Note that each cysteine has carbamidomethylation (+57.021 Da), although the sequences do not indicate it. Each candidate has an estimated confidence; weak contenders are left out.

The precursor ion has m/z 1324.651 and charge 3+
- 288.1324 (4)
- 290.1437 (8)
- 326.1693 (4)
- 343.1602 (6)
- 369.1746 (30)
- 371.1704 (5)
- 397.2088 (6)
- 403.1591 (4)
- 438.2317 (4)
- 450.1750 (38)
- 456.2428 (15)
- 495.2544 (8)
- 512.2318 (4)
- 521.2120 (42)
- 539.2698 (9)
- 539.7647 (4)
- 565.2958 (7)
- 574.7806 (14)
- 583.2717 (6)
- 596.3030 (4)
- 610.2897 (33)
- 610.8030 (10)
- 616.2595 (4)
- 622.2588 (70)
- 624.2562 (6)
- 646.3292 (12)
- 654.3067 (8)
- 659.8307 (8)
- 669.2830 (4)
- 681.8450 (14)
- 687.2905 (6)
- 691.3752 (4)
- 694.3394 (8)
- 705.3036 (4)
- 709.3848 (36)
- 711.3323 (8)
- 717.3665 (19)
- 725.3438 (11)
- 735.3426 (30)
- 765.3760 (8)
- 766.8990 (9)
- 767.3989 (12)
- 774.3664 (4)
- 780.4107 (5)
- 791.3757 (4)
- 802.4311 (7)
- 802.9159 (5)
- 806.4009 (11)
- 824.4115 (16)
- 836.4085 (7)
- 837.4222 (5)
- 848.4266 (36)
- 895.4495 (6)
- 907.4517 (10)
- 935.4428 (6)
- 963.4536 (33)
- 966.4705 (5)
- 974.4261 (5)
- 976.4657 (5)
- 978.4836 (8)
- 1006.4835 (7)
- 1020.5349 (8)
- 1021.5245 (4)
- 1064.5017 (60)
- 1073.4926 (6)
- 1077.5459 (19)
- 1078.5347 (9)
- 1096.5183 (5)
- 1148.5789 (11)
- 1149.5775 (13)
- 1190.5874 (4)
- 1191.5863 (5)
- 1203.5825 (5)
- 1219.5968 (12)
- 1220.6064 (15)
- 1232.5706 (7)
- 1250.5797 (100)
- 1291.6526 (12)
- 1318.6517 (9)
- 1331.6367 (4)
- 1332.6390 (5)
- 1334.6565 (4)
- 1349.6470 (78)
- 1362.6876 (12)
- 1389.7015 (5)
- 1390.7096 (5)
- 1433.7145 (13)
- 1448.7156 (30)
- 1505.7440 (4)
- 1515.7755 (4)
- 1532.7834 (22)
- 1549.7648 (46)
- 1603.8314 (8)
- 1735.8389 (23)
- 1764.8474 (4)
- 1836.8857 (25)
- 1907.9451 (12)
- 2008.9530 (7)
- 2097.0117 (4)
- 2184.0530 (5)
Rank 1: ITP[+15.9949]QPGVDPVEAAAAVAGESSTATWTVVWTDLLTACDR
Confidence: moderate
Measured neutral mass: 3970.931 Da
Assignments:
- 288.1324: internal TW
- 290.1437: y(2)
- 326.1693: internal PVE
- 343.1602: internal TP[+15.9949]Q
- 369.1746: internal PGVD
- 397.2088: internal PVEA
- 403.1591: internal WTD
- 438.2317: b(4)-H2O
- 450.1750: y(3)
- 456.2428: b(4)
- 495.2544: internal P[+15.9949]QPGV
- 521.2120: y(4)
- 565.2958: internal PGVDPV
- 622.2588: y(5)
- 691.3752: b(7)-H2O
- 709.3848: b(7)
- 735.3426: y(6)
- 806.4009: b(8)-H2O
- 824.4115: b(8)
- 848.4266: y(7)
- 963.4536: y(8)
- 1020.5349: b(10)
- 1064.5017: y(9)
- 1149.5775: b(11)
- 1203.5825: b(12)-NH3
- 1220.6064: b(12)
- 1232.5706: y(10)-H2O
- 1250.5797: y(10)
- 1291.6526: b(13)
- 1318.6517: parent-H2O^3+
- 1331.6367: y(11)-H2O
- 1332.6390: y(11)-H2O M+1
- 1349.6470: y(11)
- 1362.6876: b(14)
- 1433.7145: b(15)
- 1448.7156: y(12)
- 1515.7755: b(16)-NH3
- 1532.7834: b(16)
- 1549.7648: y(13)
- 1603.8314: b(17)
- 1735.8389: y(14)
- 1836.8857: y(15)

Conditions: The sample was taken from Phaeodactylum tricornutum. Sample conditions: material: cells. The peptides come from proteins digested with trypsin. These spectra were measured on Q Exactive Plus.